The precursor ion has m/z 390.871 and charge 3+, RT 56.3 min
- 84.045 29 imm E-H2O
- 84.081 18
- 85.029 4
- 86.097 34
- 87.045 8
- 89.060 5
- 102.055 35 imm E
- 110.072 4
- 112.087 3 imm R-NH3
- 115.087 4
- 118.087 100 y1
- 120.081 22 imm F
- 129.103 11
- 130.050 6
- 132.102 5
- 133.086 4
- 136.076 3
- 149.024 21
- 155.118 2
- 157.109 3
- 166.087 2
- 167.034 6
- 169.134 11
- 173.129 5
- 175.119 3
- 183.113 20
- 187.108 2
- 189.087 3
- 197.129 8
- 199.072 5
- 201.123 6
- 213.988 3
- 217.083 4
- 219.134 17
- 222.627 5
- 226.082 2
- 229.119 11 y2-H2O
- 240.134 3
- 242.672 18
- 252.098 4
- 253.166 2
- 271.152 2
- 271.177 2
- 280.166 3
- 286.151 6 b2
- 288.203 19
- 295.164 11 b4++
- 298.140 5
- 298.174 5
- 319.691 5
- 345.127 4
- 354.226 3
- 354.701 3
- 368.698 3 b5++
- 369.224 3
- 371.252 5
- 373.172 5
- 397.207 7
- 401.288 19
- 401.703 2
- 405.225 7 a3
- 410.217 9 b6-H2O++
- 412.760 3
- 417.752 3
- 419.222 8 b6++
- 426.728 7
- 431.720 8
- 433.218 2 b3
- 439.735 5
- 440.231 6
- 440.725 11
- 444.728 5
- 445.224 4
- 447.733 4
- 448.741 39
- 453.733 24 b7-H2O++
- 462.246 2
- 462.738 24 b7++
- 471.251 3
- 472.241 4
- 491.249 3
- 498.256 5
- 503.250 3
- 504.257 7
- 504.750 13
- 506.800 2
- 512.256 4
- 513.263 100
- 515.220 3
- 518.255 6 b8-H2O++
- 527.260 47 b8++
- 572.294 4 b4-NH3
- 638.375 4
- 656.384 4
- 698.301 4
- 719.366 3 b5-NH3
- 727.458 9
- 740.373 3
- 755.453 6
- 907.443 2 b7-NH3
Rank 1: REFRFTSEV 99%
Modified residues: none; Elemental formula: C52H79N15O16; Neutral mass: 1169.591 Da; Stretches of unproven order: R1-E2

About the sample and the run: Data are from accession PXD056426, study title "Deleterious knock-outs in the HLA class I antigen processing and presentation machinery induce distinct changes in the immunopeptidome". The sample originates from Homo sapiens. Sample conditions: strain: HAP1; material: cultured cells; extract: HLA class I immunopeptides (W6/32 immunoprecipitation). Enzyme field: none; sample not digested. Fragment spectra were generated by HCD and measured on Q Exactive HF.